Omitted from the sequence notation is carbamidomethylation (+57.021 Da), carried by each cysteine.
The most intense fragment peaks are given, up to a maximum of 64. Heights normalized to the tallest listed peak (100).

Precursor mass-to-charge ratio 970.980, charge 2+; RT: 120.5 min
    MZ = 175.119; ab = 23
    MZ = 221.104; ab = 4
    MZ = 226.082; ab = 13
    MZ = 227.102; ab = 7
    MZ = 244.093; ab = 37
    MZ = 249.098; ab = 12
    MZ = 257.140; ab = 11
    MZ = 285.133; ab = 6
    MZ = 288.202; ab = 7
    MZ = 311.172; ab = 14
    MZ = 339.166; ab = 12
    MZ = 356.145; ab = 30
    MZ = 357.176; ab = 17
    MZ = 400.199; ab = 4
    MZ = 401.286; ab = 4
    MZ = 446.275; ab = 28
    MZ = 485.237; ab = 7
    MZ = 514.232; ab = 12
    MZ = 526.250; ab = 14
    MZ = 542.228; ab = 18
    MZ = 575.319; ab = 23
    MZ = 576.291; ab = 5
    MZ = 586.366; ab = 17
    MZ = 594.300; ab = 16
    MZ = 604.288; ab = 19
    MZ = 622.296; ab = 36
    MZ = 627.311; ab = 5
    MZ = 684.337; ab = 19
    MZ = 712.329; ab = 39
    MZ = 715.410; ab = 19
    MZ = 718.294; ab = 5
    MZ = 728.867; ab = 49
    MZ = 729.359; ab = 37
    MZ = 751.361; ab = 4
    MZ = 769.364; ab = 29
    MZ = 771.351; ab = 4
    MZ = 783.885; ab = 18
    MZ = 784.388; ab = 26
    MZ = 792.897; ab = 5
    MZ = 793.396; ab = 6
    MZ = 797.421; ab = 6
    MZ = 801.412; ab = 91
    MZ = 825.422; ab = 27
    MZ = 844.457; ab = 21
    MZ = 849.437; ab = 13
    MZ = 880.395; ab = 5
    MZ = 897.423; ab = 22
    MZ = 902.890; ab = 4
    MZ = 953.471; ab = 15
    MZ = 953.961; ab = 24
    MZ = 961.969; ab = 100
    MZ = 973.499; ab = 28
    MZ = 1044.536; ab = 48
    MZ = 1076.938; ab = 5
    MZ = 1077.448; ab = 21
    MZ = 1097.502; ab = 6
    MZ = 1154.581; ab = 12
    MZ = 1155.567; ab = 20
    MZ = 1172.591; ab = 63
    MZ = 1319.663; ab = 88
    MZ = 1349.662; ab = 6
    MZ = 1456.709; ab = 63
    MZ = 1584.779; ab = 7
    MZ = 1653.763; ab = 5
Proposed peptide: ENIQHFQAEEEANLLR - very high, 99%
Modifications: none
Organism: Homo sapiens
Precursor neutral mass: 1939.945 Da
Order not shown by the fragments: E1-N2, A12-N13
Annotation: 175.119 is y1, 288.202 is y2, 401.286 is y3, 586.366 is y5, 715.410 is y6, 844.457 is y7, 973.499 is y8, 1044.536 is y9, 1172.591 is y10, 1319.663 is y11, 1456.709 is y12, 728.867 is y12++, 1584.779 is y13, 792.897 is y13++, 849.437 is y14++, 244.093 is b2, 357.176 is b3, 485.237 is b4, 622.296 is b5, 769.364 is b6, 897.423 is b7, 1097.502 is b9, 1653.763 is b14, 1154.581 is y10-H2O, 1155.567 is y10-NH3, 783.885 is y13-H2O++, 784.388 is y13-NH3++, 226.082 is b2-H2O, 339.166 is b3-H2O, 604.288 is b5-H2O, 751.361 is b6-H2O, 880.395 is b7-NH3, 594.300 is a5, 961.969 is prec-H2O++, 257.140 is internal HF-CO, 285.133 is internal HF, 793.396 is y13++ isotope

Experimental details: Origin (species): Homo sapiens. The peptides come from proteins digested with trypsin. Peptide fragmentation: HCD.